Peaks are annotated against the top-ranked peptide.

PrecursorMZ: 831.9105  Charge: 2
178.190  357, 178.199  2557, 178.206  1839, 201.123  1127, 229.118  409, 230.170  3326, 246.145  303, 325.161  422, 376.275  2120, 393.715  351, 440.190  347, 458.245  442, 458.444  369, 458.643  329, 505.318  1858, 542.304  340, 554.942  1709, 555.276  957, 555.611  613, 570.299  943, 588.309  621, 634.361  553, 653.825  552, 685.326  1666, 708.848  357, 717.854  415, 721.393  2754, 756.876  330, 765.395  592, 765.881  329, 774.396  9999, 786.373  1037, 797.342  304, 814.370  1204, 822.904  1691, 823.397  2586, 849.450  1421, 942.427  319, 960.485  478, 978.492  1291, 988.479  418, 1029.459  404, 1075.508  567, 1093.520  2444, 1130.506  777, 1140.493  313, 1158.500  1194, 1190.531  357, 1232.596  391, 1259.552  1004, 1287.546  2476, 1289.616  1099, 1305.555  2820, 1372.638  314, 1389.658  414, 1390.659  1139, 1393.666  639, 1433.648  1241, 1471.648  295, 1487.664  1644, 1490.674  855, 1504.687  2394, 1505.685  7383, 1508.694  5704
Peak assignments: 376.275 -> y(1) +K[+229.1629] | 505.318 -> y(2) +E | 634.361 -> y(3) +E | 721.393 -> y(4) +S | 849.450 -> y(5) +Q | 978.492 -> y(6) +E | 1093.520 -> y(7) +D | 653.825 -> y(9)++ +GR | 717.854 -> y(10)++ +Q | 774.396 -> y(11)++ +L | 229.118 -> b(2) +DL | 570.299 -> b(5) +QGR | 685.326 -> b(6) +D | 814.370 -> b(7) +E | 942.427 -> b(8) +Q | 1029.459 -> b(9) +S | 1158.500 -> b(10) +E | 1287.546 -> b(11) +E | 960.485 -> y(6)-H2O | 1075.508 -> y(7)-H2O | 1232.596 -> y(8)-NH3 | 1289.616 -> y(9)-NH3 | 708.848 -> y(10)-H2O++ | 765.395 -> y(11)-H2O++ | 765.881 -> y(11)-NH3++ | 797.342 -> b(7)-NH3 | 1140.493 -> b(10)-H2O | 201.123 -> a(2) | 542.304 -> a(5) | 786.373 -> a(7) | 1130.506 -> a(10) | 1259.552 -> a(11) | 822.904 -> precursor-H2O++ | 823.397 -> precursor-NH3++ | 230.170 -> cleaved tag
Best candidate: DLQGRDEQSEEK[+229.1629]
Assignment confidence: confident, 99%
Molecular formula: C64[13C]4H112N19[15N]O28 | Error: +0.3 ppm | Intensity explained: 57% | Cleavages seen: 10 of 11 | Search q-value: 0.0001 | Protein: Myosin-9 (Myh9, Q8VDD5) | Protein positions: 1572-1583 | Taxon: Mus musculus | Observed mass: 1661.806 Da | Stretches of unproven order: G4-R5

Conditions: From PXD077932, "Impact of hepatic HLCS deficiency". Material from Mus musculus was analysed. Sample details: run type: fraction series; material: liver; genotype: Hlcs floxed; time: 24 h fasted; tmt mix: eGFP-injected control and iCre-injected Hlcs liver knockout; fraction: 9. Digestion protease: trypsin. Tandem mass spectra were obtained on Orbitrap Fusion Lumos by means of HCD fragmentation.